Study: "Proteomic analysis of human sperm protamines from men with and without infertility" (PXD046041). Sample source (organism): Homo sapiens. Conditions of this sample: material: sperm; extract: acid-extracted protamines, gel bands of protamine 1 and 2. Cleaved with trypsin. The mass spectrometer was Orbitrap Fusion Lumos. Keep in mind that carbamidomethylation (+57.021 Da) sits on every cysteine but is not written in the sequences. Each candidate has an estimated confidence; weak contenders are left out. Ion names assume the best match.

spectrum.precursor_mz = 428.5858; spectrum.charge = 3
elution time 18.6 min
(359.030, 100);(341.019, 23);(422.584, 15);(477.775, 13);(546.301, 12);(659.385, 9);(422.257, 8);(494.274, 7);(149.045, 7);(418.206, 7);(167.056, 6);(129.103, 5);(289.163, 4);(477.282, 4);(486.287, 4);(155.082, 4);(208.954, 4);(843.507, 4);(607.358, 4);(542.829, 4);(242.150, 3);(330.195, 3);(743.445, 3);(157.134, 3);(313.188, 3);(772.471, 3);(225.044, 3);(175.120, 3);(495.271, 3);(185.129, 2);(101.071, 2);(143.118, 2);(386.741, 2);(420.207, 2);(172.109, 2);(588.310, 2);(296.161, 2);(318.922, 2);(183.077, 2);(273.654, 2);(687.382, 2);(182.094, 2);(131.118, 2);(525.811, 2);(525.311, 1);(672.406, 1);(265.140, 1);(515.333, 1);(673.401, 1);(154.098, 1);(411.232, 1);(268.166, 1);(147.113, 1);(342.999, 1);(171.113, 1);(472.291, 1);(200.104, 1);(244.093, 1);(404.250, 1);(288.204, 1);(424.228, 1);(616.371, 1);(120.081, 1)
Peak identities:
* 175.120 = y1 +R
* 289.163 = y2 +N
* 418.206 = y3 +E
* 546.301 = y4 +K
* 273.654 = y4²⁺
* 659.385 = y5 +L
* 330.195 = y5²⁺
* 772.471 = y6 +L
* 386.741 = y6²⁺
* 843.507 = y7 +A
* 422.257 = y7²⁺
* 486.287 = y8²⁺ +Q
* 542.829 = y9²⁺ +L
* 200.104 = b2 +QA
* 313.188 = b3 +L
* 265.140 = y4-NH3²⁺
* 477.282 = y8-H2O²⁺
* 477.775 = y8-NH3²⁺
* 182.094 = b2-H2O
* 183.077 = b2-NH3
* 296.161 = b3-NH3
* 494.274 = b5-H2O
* 607.358 = b6-H2O
* 101.071 = a1
* 172.109 = a2
* 422.584 = precursor-H2O³⁺
Possible peptides: {"QALQALLKENR": "99%"}
Formula: C55H98N18O17
Calculated mass: 1282.7357 Da
Error: -0.1 ppm
Cleavages seen: 9 of 10
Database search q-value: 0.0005
Neutral mass: 1282.736 Da
Order not fixed by the main ion series: Q1-A2